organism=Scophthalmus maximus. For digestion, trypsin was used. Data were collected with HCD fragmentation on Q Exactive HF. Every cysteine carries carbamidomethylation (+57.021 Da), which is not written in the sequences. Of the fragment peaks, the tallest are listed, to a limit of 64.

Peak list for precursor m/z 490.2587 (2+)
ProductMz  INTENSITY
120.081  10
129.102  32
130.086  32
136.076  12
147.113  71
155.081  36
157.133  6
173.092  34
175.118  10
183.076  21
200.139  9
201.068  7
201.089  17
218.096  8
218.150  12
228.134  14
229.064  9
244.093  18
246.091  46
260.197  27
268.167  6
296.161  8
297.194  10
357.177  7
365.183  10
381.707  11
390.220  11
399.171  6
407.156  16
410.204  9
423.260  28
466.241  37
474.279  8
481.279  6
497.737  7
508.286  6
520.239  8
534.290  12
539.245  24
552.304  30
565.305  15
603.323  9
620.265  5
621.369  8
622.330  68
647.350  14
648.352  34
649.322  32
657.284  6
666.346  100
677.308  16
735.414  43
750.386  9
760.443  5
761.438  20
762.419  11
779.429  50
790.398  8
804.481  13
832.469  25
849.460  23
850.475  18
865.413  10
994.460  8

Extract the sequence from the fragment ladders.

Precursor m/z 490.2587, charge 2+, neutral mass 978.503 Da.

Stepping through the y ions from the C-terminus, beginning from water plus a proton (19.018):
y1 147.113: +128.095 = K
y2 260.197: +113.084 = L/I
y3 423.260: +163.063 = Y
y4 552.304: +129.044 = E
y5 666.346: +114.042 = N
y6 779.429: +113.083 = L/I
y7 850.475: +71.046 = A
Spacing between the final y ion and MH+: 129.04 = E

Matched peptide: EALNEYLK. Calculated mass: 978.502 Da. The mass differences alone cannot distinguish L from I.

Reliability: 99%
Peak annotations:
129.10,y1-H2O
130.09,y1-NH3
136.08,imm(Y)
147.11,y1
173.09,a2
183.08,b2-H2O
200.14,int LN-CO
201.09,b2
228.13,int LN
244.09,int NE
260.20,y2
296.16,b3-H2O
357.18,int LNE
381.71,y6-NH3++
390.22,y6++
407.16,int NEY
410.20,b4-H2O
423.26,y3
520.24,int LNEY
534.29,y4-H2O
539.25,b5-H2O
552.30,y4
649.32,y5-NH3
666.35,y5
779.43,y6
832.47,y7-H2O
850.48,y7
Probably mixed in: KHELLVNMEDFEGNKR, 4+, precursor 490.50. Ions: y1 175.12, y4 474.28, b4 508.29, y5 603.32, b5 621.37, y6 750.39, y7 865.41, y8 994.46